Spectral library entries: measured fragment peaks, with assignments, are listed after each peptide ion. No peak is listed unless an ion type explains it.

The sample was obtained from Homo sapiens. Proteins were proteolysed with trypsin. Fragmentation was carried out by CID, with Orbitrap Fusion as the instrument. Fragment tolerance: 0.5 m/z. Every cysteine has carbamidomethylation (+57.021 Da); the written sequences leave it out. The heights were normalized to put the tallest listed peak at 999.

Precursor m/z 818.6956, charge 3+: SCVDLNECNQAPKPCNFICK
347.17=35 [b3] / 462.22=53 [b4] / 575.25=43 [b5] / 582.20=137 [y9 2+] / 617.98=211 [y10 2+]
801.43=119 [b7-NH3] / 802.46=76 [b7-NH3 isotope] / 883.62=315 [y14 2+] / 887.38=128 [b15 2+] / 938.37=71 [y7]
940.63=762 [y15 2+] / 997.08=264 [y16 2+] / 1054.73=999 [y17 2+] / 1104.28=910 [y18 2+] / 1163.55=48 [y9]
1220.40=45 [b10]
Estimated probability: 99%